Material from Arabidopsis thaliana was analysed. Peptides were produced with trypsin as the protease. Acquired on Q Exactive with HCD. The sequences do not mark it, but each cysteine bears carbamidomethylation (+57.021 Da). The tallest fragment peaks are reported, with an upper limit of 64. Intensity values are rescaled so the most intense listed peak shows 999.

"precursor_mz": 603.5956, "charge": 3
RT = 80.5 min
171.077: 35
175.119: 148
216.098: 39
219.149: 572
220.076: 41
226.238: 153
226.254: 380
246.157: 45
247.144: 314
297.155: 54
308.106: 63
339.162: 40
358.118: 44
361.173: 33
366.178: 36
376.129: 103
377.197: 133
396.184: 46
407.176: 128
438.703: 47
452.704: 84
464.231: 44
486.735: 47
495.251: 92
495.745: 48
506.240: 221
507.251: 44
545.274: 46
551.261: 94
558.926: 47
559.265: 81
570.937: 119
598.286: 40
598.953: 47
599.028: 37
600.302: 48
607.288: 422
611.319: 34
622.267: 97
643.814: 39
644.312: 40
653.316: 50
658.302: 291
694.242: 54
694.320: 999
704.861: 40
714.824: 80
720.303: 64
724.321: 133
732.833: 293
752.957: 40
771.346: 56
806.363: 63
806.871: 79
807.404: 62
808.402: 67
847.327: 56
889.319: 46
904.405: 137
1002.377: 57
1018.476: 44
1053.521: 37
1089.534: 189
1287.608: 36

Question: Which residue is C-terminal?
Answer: R, arginine.

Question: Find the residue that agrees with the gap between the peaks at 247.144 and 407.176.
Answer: The residue matching the gap of 160.032 is cysteine (C) with carbamidomethylation, residue mass 160.031.

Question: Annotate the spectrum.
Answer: 175.119 (y1) | 246.157 (y2) | 377.197 (y3) | 506.240 (y4) | 607.288 (y5) | 694.320 (y6) | 807.404 (y7) | 247.144 (b2) | 407.176 (b3) | 622.267 (b5) | 1002.377 (b8) | 1089.534 (y10-H3PO4) | 545.274 (y10-H3PO4++) | 732.833 (y13-H3PO4++) | 806.363 (y14-H3PO4++) | 904.405 (b8-H3PO4) | 219.149 (a2) | 570.937 (precursor-H3PO4+++) | 216.098 (internal-SQ) | 308.106 (internal-FC) | 358.118 (internal-CSQ-H2O) | 376.129 (internal-CSQ) | 806.871 (y14-H3PO4++ 13C)

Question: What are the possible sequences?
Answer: VFCSQVS(ph)NLSTEMAR - 99%